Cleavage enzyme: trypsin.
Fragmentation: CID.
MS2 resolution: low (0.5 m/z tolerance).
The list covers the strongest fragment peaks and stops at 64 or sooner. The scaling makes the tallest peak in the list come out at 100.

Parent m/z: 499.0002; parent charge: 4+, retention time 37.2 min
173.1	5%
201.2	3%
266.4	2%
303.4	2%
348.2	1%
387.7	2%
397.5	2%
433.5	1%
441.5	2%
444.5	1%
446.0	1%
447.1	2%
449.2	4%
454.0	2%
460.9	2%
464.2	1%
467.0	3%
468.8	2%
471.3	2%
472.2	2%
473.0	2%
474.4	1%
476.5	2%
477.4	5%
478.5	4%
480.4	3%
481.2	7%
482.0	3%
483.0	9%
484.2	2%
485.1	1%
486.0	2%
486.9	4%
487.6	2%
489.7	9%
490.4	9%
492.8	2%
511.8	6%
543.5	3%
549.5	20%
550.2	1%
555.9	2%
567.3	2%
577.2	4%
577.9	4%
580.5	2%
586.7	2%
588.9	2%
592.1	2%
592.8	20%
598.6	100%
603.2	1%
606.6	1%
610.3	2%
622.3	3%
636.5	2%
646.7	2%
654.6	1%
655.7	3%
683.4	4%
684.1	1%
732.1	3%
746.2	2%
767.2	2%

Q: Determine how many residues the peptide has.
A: A total of 17 residues.

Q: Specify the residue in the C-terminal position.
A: Lysine, i.e. K.

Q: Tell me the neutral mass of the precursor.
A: Taking the proton mass 1.00728 off the m/z and then multiplying by 4 gives 1991.972 Da.

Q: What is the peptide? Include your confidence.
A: SLM(+15.99)LSSHNFGEKDLDRK [firm]

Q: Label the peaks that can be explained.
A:
173.1	a2
201.2	b2
483.0	y12(3+)
549.5	y14(3+)
598.6	y15(3+)
732.1	b13(2+)

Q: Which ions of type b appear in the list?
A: b2 and b13.

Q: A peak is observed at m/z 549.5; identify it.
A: For m/z 549.5, the assignment is y14(3+): the last 14 residues (LSSHNFGEKDLDRK), charge 3+.

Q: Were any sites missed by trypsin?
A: It contains 2, located after K12 and R16.

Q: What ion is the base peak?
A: m/z 598.6: y15(3+), the last 15 residues (MLSSHNFGEKDLDRK), charge 3+.